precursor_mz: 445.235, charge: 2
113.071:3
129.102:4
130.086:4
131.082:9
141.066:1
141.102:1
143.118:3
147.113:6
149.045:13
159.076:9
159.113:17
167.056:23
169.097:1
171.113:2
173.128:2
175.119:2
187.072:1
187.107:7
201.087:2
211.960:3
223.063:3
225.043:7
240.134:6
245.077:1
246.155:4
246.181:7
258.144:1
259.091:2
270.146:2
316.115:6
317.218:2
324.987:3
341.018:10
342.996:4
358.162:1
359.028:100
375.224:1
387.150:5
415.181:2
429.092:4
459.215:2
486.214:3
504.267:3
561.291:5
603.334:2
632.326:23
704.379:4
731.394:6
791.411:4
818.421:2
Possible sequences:
1. ASVADEAVK 0.99
PTMs: none; Chemical formula: C37H64N10O15; Calculated monoisotopic mass: 888.4553 Da; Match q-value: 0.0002; From protein: Dihydropteroate synthase (sul, P28822); Protein positions: 110-118; Measured neutral mass: 888.455 Da; Residues the ladder does not order: D5-E6
Fragment annotation: {"y1-H2O": 129.102, "y1-NH3": 130.086, "a2": 131.082, "b2-H2O": 141.066, "y1": 147.113, "b2": 159.076, "b3-H2O": 240.134, "y2": 246.181, "b3": 258.144, "int. ADE": 316.115, "y3": 317.218, "int. ADEA": 387.150, "int. VADE": 415.181, "y5": 561.291, "y6": 632.326, "y7": 731.394, "y8": 818.421}

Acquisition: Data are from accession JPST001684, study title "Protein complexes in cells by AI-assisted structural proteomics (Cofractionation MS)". The sample is from Bacillus subtilis subsp. subtilis str. 168. Recorded for this sample: strain: 168. The proteins were cleaved with trypsin. MS used: Q Exactive.